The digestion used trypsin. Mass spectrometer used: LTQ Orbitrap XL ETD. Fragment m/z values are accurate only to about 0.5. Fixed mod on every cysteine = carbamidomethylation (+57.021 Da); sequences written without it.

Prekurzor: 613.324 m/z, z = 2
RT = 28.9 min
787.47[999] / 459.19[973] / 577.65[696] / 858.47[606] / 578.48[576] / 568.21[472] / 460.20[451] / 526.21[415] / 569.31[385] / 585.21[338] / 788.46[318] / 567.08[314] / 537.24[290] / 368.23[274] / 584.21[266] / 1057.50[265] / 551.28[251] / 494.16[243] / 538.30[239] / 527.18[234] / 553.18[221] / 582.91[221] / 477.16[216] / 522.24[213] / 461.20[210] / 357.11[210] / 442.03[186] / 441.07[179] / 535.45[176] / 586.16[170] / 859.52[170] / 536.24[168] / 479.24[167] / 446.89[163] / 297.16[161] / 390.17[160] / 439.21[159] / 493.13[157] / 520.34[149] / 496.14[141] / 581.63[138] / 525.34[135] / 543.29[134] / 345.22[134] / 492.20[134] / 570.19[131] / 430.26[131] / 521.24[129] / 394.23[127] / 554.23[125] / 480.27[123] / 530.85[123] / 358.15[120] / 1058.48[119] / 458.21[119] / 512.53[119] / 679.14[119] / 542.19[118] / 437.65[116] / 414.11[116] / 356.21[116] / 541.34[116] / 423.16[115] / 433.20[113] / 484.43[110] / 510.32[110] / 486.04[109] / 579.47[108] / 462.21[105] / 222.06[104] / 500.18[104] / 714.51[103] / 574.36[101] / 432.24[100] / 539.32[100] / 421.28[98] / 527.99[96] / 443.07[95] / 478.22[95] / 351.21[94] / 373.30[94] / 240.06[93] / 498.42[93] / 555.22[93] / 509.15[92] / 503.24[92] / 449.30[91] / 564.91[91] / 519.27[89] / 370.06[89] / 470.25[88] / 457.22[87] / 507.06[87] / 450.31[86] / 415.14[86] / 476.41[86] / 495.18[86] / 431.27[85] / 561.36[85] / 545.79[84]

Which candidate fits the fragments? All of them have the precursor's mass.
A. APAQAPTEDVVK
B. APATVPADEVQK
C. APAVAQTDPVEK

Answer: A
Count the b and y ions that match: 12 for A, 8 for B and 5 for C.

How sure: 0.99
Fragment ions:
  787.47 y7
  577.65 y11^2+
  858.47 y8
  788.46 y7 13C
  368.23 b4
  1057.50 y10
  859.52 y8 13C
  439.21 b5
  345.22 y3
  1058.48 y10 13C
  222.06 b3-H2O
  421.28 b5-H2O
  351.21 b4-NH3
  240.06 b3
  519.27 b6-NH3